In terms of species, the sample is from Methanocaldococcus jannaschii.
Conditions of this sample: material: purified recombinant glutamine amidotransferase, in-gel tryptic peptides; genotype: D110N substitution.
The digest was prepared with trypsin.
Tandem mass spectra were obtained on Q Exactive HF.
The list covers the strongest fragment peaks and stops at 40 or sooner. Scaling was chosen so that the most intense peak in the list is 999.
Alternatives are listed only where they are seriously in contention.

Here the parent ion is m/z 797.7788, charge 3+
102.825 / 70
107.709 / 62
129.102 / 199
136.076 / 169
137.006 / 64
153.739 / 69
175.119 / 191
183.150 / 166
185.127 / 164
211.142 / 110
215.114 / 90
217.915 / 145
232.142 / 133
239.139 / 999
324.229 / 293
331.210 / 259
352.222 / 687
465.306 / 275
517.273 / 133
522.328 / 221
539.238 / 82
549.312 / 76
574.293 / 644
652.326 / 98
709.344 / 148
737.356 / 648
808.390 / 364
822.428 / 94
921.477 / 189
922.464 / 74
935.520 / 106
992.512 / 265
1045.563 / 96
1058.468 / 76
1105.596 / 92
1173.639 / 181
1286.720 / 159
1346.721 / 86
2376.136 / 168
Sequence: (fo)-LPILGICLGHQLIALAYGGEVGR, 90%
PTMs: formylation on the N-terminus; Theoretical neutral mass: 2390.3144 Da; Backbone bonds with an ion: 15 of 22; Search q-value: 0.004; From protein: GMP synthase [glutamine-hydrolyzing] subunit A (guaAA, Q58970); Position in protein: 70-92; Stretches of unproven order: L1-P2, I6-Q11, G19-E20
Identified fragments: 175.12 = y1; 232.14 = y2; 331.21 = y3; 517.27 = y5; 574.29 = y6; 737.36 = y7; 808.39 = y8; 921.48 = y9; 992.51 = y10; 1105.60 = y11; 239.14 = b2; 352.22 = b3; 465.31 = b4; 522.33 = b5; 1173.64 = b11; 1286.72 = b12; 215.11 = y2-NH3; 211.14 = a2; 324.23 = a3; 185.13 = int(IA); 136.08 = immonium Y